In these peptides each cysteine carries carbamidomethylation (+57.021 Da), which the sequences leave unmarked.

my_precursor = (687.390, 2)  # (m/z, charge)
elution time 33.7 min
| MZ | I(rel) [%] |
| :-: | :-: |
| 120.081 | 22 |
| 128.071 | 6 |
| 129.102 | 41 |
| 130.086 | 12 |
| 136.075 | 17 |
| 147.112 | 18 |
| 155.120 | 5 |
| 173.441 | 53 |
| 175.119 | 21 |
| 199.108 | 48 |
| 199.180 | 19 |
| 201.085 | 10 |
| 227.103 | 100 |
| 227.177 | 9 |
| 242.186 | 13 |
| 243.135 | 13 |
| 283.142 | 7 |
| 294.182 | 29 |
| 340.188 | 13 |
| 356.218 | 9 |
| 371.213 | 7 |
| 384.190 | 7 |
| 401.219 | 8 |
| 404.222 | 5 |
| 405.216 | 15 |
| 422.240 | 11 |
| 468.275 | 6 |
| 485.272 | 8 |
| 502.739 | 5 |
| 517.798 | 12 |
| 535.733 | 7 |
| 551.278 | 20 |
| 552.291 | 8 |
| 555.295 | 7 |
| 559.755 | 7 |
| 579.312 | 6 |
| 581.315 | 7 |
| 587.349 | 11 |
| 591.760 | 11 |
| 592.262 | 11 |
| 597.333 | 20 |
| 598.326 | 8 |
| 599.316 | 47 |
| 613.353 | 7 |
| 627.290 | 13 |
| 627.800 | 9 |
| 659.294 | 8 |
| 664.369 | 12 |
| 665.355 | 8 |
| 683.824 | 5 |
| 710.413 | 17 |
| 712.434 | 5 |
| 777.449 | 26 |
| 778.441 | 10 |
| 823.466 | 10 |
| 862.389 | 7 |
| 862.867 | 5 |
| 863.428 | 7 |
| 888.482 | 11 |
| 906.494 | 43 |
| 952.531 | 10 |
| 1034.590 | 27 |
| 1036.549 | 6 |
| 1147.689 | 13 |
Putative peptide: (+26.02)-AEIKELLEQFK
P(correct): 90%
Modifications: an acetaldehyde adduct on the N-terminus | Monoisotopic mass: 1372.7602 Da | Explained intensity: 61% | From protein: 2-hydroxyglutaryl-CoA dehydratase D-component (hgdB, D5RC19) | Residues: 2-12 | Precursor neutral mass: 1372.765 Da | Stretches of unproven order: A1-E2
Explained peaks:
120.081	immonium F
129.102	y1-H2O
130.086	y1-NH3
147.112	y1
199.108	a2
199.180	internal LL-CO
227.103	b2
227.177	internal LL
242.186	internal IK
243.135	internal EI
294.182	y2
340.188	b3
356.218	internal ELL
405.216	y3-NH3
422.240	y3
468.275	b4
517.798	y8^2
551.278	y4
579.312	b5-H2O
597.333	b5
664.369	y5
710.413	b6
777.449	y6
888.482	y7-H2O
906.494	y7
952.531	b8
1034.590	y8
1147.689	y9

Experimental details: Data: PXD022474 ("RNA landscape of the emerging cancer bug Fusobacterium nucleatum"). Taxonomy: Fusobacterium nucleatum subsp. nucleatum ATCC 23726. Conditions of this sample: strain: ATCC 23726. Digested with trypsin. Which instrument and fragmentation? Orbitrap Fusion and HCD.